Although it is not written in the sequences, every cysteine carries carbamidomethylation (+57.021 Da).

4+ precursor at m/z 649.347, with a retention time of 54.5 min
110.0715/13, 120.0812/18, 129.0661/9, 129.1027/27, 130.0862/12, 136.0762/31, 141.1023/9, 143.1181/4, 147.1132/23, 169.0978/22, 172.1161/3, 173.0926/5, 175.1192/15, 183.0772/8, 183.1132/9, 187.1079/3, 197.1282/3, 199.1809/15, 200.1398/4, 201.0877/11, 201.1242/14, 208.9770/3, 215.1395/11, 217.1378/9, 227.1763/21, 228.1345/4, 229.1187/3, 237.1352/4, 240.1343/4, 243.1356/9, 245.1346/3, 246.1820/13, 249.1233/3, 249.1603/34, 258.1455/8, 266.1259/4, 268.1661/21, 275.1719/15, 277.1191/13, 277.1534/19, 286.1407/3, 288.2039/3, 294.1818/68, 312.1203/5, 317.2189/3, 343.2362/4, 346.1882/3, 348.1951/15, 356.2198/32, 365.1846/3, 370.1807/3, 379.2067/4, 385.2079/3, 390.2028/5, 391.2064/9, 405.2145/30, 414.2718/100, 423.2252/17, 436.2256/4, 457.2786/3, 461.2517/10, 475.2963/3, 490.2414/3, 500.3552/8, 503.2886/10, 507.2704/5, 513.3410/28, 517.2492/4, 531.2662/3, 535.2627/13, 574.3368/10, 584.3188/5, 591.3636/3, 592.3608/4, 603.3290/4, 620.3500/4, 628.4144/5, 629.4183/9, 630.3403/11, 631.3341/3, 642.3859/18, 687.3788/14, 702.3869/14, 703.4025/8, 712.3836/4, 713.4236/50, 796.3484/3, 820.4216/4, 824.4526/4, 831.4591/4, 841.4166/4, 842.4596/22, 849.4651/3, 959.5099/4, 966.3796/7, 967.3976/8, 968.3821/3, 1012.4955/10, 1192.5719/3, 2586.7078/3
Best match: LYAVHQEGNKNVGLDIEAEVPAVK with an M+1 precursor
P(correct): 90%
Calculated monoisotopic mass: 2592.3548 Da | Explained intensity: 42% | Protein: T-complex protein 1 subunit theta (CCT8, P50990) | Protein positions: 467-490 | Species: Homo sapiens | Measured neutral mass: 2593.359 Da (M+1 peak)
Interpreted peaks: y1 = 147.1132; y2 = 246.1820; y3 = 317.2189; y4 = 414.2718; y5 = 513.3410; y6 = 642.3859; y7 = 713.4236; y8 = 842.4596; b2 = 277.1534; b3 = 348.1951; b5 = 584.3188; b6 = 712.3836; b7 = 841.4166; b9 = 1012.4955; y1-H2O = 129.1027; y1-NH3 = 130.0862; y8-H2O = 824.4526; a2 = 249.1603; int. VPA = 268.1661; int. GLD = 286.1407; int. VGLD = 385.2079; imm. H = 110.0715; imm. Y = 136.0762

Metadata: Sample source (organism): Homo sapiens. The digest was prepared with trypsin. Fragment ions were generated by HCD.